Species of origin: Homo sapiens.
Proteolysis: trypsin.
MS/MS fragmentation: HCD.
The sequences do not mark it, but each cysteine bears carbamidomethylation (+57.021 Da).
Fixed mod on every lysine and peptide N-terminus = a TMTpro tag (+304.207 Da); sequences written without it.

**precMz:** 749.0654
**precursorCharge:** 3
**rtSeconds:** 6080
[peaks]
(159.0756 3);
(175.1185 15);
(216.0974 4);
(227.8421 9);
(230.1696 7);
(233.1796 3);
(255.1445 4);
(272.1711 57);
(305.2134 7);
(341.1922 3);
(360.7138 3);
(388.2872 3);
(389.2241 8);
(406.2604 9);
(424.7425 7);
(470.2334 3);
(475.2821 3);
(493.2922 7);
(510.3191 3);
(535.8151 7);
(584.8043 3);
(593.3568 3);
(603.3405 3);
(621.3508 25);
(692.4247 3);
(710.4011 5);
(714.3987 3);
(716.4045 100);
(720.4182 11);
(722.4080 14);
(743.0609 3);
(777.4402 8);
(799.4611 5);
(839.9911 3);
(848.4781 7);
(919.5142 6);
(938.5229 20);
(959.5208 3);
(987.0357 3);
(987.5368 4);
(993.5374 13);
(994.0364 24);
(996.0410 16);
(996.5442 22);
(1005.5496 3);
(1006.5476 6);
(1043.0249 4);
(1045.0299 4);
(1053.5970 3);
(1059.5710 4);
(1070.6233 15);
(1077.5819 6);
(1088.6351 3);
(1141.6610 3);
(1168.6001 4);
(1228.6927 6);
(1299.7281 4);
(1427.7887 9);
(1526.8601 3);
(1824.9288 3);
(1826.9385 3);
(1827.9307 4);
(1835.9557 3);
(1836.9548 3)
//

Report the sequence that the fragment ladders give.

The precursor sits at m/z 749.0654 with charge 3+, so the neutral mass is 2244.174 Da.

Reading from the C-terminal end, the y series starts at water plus a proton (19.018):
y1 175.1185: +156.1007 = R
y2 272.1711: +97.0526 = P
y? 1168.6001: +896.4290 = an open gap
Remaining mass between the last y ion and MH+: 1076.58 = an open gap

b ladder from the N-terminus, baseline proton = 1.007:
b1 406.2604: +405.2531 = T with the terminal +304.21
b2 493.2922: +87.0318 = S
b3 621.3508: +128.0586 = Q
b4 720.4182: +99.0674 = V
b5 777.4402: +57.0220 = G
b6 848.4781: +71.0379 = A
b7 919.5142: +71.0361 = A
b8 1006.5476: +87.0334 = S
b9 1077.5819: +71.0343 = A

That gives TSQVGAASA<gap 896.4290>PR; these steps do not settle the rest.

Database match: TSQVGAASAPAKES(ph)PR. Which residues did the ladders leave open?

- PAK(tmtpro)ES(ph): calculated 896.433, observed 896.4290
The whole peptide comes to 2244.176 Da, against 2244.174 measured.

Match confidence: very high
Fragment ions: internal-AS 159.0756; y1 175.1185; internal-SQ 216.0974; y2-NH3 255.1445; y2 272.1711; whole tag 305.2134; y3-H3PO4 341.1922; b1 406.2604; y4-H3PO4 470.2334; b2-H2O 475.2821; b2 493.2922; y7-H3PO4++ 535.8151; y7++ 584.8043; a3 593.3568; b3-H2O 603.3405; b3 621.3508; a4 692.4247; y12-H3PO4++ 714.3987; p-H3PO4+++ 716.4045; b4 720.4182; p-H2O+++ 743.0609; b5 777.4402; b6 848.4781; b7 919.5142; b14-H3PO4++ 938.5229; b8 1006.5476; b9-H2O 1059.5710; y7-H3PO4 1070.6233; b9 1077.5819; y8-H3PO4 1141.6610; y7 1168.6001; y9-H3PO4 1228.6927; y10-H3PO4 1299.7281; y12-H3PO4 1427.7887; y13-H3PO4 1526.8601